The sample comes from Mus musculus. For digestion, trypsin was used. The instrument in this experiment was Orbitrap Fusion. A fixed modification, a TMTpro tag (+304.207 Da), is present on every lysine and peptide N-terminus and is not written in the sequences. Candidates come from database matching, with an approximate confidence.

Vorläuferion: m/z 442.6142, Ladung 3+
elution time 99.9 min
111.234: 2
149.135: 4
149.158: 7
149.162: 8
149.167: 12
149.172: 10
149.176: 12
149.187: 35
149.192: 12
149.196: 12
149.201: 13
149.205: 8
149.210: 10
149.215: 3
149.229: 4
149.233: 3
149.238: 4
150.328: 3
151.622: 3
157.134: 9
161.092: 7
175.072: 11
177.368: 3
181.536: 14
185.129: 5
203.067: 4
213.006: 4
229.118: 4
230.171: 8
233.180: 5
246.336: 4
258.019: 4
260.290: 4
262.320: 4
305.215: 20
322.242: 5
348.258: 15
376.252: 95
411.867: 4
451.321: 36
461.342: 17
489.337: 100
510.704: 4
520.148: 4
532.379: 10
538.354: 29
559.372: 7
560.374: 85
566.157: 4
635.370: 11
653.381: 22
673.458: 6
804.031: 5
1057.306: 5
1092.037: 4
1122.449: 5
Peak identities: y1 +K 451.321, y2 +S 538.354, y3 +D 653.381, b1 +A 376.252, b2 +I 489.337, b3 +A 560.374, b4 +I 673.458, y3-H2O 635.370, a1 348.258, a2 461.342, a3 532.379, IA-CO internal 157.134, DS-CO internal 175.072, IA internal 185.129, DS internal 203.067, ID internal 229.118, cleaved tag 305.215
Proposed peptide: AIAIDSK
Confidence in the match: 50%
Alternatives: ALALDSK [50%]